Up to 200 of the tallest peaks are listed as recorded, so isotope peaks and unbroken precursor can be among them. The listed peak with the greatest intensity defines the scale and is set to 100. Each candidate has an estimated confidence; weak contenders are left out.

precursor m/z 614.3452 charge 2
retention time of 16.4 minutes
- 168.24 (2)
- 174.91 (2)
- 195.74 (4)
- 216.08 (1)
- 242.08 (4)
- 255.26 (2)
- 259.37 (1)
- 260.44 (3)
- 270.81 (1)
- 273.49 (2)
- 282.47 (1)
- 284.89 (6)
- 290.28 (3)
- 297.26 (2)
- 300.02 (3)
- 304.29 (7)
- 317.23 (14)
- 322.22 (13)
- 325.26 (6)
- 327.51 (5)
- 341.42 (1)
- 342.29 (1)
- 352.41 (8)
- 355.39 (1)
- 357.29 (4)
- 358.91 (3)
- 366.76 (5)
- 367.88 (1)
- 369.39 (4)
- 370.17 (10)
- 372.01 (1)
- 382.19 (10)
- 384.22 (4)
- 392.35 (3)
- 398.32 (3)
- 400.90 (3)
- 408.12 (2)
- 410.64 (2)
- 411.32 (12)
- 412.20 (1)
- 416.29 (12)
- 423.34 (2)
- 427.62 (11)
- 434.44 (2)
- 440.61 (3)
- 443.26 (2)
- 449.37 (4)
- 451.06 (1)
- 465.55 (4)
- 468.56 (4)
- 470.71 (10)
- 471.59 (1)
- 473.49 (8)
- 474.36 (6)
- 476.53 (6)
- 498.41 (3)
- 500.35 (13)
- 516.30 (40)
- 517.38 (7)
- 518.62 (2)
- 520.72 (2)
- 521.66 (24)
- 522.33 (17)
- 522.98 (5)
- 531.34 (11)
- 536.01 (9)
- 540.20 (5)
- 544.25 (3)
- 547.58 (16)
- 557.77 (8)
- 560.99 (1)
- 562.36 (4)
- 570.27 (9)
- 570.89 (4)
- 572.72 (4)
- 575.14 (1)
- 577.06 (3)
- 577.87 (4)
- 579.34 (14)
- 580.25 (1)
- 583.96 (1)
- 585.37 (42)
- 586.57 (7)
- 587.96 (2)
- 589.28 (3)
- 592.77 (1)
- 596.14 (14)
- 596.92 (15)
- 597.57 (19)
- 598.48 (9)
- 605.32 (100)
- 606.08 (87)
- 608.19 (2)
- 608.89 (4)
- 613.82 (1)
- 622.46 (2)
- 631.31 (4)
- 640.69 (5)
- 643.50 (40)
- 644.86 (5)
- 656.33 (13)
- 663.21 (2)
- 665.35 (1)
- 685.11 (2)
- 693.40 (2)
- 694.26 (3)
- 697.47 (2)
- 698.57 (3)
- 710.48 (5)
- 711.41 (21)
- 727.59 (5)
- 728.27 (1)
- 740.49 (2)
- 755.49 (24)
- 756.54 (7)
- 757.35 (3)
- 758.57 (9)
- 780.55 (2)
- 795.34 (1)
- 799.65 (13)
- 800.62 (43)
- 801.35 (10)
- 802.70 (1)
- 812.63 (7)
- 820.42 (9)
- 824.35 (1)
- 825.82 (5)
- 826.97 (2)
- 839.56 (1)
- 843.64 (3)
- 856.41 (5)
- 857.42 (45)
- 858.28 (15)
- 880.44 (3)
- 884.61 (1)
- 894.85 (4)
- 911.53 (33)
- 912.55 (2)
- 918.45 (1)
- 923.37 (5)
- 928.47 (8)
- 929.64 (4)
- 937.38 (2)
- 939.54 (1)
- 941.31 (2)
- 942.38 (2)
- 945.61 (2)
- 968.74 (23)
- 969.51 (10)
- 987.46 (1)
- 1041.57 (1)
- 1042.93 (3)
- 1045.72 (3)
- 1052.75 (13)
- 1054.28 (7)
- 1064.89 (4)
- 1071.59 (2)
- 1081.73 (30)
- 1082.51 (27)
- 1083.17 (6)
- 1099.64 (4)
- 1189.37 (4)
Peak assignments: y3 = 317.23; y4 = 416.29; y5 = 473.49; y7 = 643.50; y7++ = 322.22; y8 = 758.57; y11 = 1071.59; b5 = 585.37; b6 = 656.33; b7 = 755.49; b8 = 812.63; b9 = 911.53; b11 = 1081.73; y4-H2O = 398.32; y8-H2O = 740.49; b3-NH3 = 325.26; precursor-H2O++ = 605.32; b7 M+1 = 756.54; b9 M+1 = 912.55
Likeliest peptide: RGQQDAVGVGLK (high)
Modifications: none
Precursor mass error: +2.2 ppm
Explained intensity: 29%
Backbone bonds with an ion: 8 of 11
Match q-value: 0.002
Residues whose order the peaks leave open: G2-Q4, G10-L11

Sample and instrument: Shotgun metaproteomics and 16S rRNA gene sequencing were used to identify pathways and key microorganisms in anaerobic conversion of long-chain fatty acids by bioreactor sludge communities. Communities degrading saturated (stearate) and unsaturated (oleate) fatty acids were compared; this dataset holds gel fractions of the oleate-grown sludge. Recorded for this sample: organism: bioreactor sludge microbial community; material: anaerobic bioreactor sludge; treatment: oleate (C18:1); medium: oleate; extract: SDS-PAGE gel fraction, trypsin digest; method: nanoLC-MS/MS, LTQ-Orbitrap. The digesting enzyme was trypsin. MS/MS fragmentation: CID. Low-resolution MS/MS; allow 0.5 m/z on fragment masses.